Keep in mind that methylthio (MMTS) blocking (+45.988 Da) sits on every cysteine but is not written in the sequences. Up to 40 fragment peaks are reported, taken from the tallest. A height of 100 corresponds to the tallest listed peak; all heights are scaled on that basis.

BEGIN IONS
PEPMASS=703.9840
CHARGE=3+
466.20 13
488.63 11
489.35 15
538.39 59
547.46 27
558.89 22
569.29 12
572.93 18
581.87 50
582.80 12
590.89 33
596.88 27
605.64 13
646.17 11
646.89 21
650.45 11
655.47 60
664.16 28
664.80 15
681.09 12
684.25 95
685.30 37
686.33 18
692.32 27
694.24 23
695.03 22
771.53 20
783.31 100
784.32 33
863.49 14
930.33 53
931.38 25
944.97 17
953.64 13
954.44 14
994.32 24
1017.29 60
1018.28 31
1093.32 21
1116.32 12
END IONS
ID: FTHSYQTEVSFVDDSYGK (0.90)
Monoisotopic mass: 2108.9327 Da; Precursor error: -1.2 ppm; Cleavages seen: 6 of 17; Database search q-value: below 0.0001; Protein: Dystonin (BEMITA_LOCUS4293, A0A9P0A7J0); Position in protein: 1061-1078
Identified fragments:
- b9-H2O^2+, 538.39
- b9^2+, 547.46
- y10^2+, 558.89
- y5, 569.29
- b10-H2O^2+, 581.87
- b10^2+, 590.89
- b11^2+, 664.16
- y6, 684.25
- y6 iso1, 685.30
- b13^2+, 771.53
- y7, 783.31
- y7 iso1, 784.32
- y8, 930.33
- b16-H2O^2+, 944.97
- b8, 994.32
- y9, 1017.29
- y9 iso1, 1018.28
- b9, 1093.32
- y10, 1116.32

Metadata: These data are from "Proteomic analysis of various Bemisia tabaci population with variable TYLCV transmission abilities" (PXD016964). This one is from Bemisia tabaci. Sample conditions: material: whole adult insects; medium: cotton seedlings. The digestion used trypsin. Acquisition instrument: LTQ Orbitrap Velos. The fragment scans are low resolution (about ±0.5 m/z).